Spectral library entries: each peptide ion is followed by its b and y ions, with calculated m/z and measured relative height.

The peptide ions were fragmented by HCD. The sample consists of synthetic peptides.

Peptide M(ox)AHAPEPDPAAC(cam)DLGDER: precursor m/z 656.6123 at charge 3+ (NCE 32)
175.119 12 y1
295.151 2 y5²⁺
304.162 60 y2
327.139 2 b6²⁺
352.664 2 y6²⁺
356.139 18 b3
419.188 4 y3
427.176 45 b4
432.679 7 y7²⁺
433.179 12 b8²⁺
468.198 2 y8²⁺
476.210 30 y4
481.705 29 b9²⁺
503.717 1 y9²⁺
517.224 15 b10²⁺
524.229 1 b5
552.243 49 y10²⁺
552.743 18 b11²⁺
589.294 49 y5
653.271 48 b6
704.321 44 y6
864.352 68 y7
865.351 100 b8
935.389 83 y8
1006.426 31 y9
1033.441 11 b10
1103.479 30 y10
1104.478 16 b11

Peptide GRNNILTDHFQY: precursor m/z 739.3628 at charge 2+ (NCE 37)
182.081 4 y1
214.130 3 b2
310.140 2 y2
328.173 2 b3
334.696 1 b6²⁺
442.216 7 b4
511.262 28 b9²⁺
555.300 14 b5
584.797 4 b10²⁺
594.267 1 y4
648.826 2 b11²⁺
668.384 12 b6
769.432 7 b7
884.458 100 b8
1021.517 10 b9

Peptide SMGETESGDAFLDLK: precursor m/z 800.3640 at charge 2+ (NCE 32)
147.113 22 y1
219.080 54 b2
260.197 49 y2
276.101 45 b3
375.224 41 y3
405.144 15 b4
488.308 35 y4
506.192 3 b5
598.296 3 y11²⁺
635.376 27 y5
706.413 31 y6
821.440 11 y7
878.462 54 y8
965.494 100 y9
1094.536 48 y10
1195.584 77 y11
1324.627 7 y12
1381.648 42 y13